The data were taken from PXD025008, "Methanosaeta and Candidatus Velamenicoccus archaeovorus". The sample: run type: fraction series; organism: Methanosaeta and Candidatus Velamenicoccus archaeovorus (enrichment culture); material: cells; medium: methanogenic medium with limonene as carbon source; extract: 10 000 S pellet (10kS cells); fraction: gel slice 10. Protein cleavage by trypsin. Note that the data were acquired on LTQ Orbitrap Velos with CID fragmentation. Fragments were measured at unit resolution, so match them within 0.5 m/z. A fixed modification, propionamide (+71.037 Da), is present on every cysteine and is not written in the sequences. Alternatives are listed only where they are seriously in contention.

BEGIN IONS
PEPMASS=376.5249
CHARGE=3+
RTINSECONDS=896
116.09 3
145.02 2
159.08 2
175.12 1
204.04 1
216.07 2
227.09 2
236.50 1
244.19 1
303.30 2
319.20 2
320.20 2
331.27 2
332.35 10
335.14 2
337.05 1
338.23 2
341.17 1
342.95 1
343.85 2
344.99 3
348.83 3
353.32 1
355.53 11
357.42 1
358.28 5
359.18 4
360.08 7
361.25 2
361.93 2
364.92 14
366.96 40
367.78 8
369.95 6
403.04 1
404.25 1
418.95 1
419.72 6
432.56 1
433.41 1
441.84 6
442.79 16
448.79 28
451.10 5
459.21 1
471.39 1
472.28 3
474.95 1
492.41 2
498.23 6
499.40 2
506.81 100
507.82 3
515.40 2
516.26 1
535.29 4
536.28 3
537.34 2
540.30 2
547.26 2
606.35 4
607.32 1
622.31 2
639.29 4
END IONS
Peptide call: RSEVFHQQP 0.75; alternatively another sequence or form 0.25
Precursor neutral mass: 1126.553 Da
Peak assignments:
- 116.09: y1
- 472.28: b4
- 506.81: b8^2
- 332.35: b8-H2O^3
- 442.79: y7^2 or b7^2